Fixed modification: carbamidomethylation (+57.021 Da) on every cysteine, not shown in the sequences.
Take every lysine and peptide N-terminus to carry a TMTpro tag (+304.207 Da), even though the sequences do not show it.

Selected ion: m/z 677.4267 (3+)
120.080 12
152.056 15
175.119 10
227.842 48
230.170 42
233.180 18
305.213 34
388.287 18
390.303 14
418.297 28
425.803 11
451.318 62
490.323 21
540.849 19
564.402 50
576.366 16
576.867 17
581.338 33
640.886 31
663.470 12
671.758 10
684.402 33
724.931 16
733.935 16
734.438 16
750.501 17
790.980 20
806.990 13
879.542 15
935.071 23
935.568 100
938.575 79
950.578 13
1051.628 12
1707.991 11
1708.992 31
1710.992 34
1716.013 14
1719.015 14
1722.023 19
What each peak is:
y1	451.318
y2	564.402
y3	663.470
y4	750.501
y5	879.542
y6	950.578
y7	1051.628
y9²⁺	806.990
b1	418.297
b2²⁺	425.803
b3²⁺	490.323
b4²⁺	540.849
b5²⁺	576.366
b6²⁺	640.886
b7²⁺	684.402
b8²⁺	733.935
b8-H2O²⁺	724.931
a1	390.303
KETA internal	734.438
tag ion	305.213
b5²⁺ 13C	576.867
Possible identities:
1. LKETAESVLK, probability 0.99
Modifications: only the fixed ones
Monoisotopic mass: 2029.2605 Da
Matched intensity: 46%
Bonds covered: 9 of 9
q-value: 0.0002
Taxon: Homo sapiens
Neutral mass: 2029.258 Da
Order taken from the database: none

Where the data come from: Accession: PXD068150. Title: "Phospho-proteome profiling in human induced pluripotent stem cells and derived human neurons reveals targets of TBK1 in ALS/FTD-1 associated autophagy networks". This one is from Homo sapiens. Sample conditions: method: TMTpro 18-plex, Orbitrap HCD MS2. Proteins were proteolysed with trypsin. Ions fragmented via HCD.